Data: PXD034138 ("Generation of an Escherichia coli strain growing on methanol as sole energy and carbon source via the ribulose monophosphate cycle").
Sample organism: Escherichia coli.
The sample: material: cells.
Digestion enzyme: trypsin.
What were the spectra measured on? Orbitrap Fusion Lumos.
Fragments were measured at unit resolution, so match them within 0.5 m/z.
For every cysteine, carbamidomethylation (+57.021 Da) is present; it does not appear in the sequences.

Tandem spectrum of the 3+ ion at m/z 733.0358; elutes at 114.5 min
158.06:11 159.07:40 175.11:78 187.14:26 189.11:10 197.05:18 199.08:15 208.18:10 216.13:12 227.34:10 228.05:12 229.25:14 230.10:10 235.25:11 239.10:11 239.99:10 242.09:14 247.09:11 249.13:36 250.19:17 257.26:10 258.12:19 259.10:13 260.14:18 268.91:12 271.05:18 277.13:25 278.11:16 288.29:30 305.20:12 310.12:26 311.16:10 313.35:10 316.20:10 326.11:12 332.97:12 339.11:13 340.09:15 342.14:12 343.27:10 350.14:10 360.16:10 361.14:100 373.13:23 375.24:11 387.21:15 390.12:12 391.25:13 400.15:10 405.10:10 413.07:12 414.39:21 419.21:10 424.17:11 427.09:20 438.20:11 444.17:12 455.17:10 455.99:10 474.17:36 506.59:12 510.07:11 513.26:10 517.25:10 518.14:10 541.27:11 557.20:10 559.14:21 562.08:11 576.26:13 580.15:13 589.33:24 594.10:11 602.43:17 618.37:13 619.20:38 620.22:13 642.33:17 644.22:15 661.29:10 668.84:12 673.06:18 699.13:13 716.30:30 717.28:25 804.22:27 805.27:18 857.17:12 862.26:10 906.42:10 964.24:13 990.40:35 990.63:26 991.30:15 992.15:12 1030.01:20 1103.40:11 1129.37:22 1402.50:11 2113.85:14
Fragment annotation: 175.11 is y1, 288.29 is y2, 474.17 is y4, 589.33 is y5, 804.22 is y7, 990.40 is y8, 1103.40 is y9, 619.20 is b5, 310.12 is b5²⁺, 716.30 is b6, 862.26 is b15²⁺, 158.06 is y1-NH3, 271.05 is y2-NH3, 400.15 is y3-NH3, 197.05 is b2-H2O, 326.11 is b3-NH3, 455.17 is b4-NH3, 187.14 is a2, 159.07 is immonium W, 620.22 is b5 M+1, 805.27 is y7 M+1
Candidate sequences:
- TIKEFPAGSYLWSQDGEIR, very strong, 99%
PTMs: none | Monoisotopic mass: 2196.0851 Da | Error: +0.2 ppm | Bonds covered: 9 of 18 | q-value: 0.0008 | From protein: Asparagine synthetase B [glutamine-hydrolyzing] (asnB, P22106) | Residues: 171-189 | Species: Escherichia coli | Residues whose order the peaks leave open: T1-F5, A7-Y10, S13-Q14, G16-E17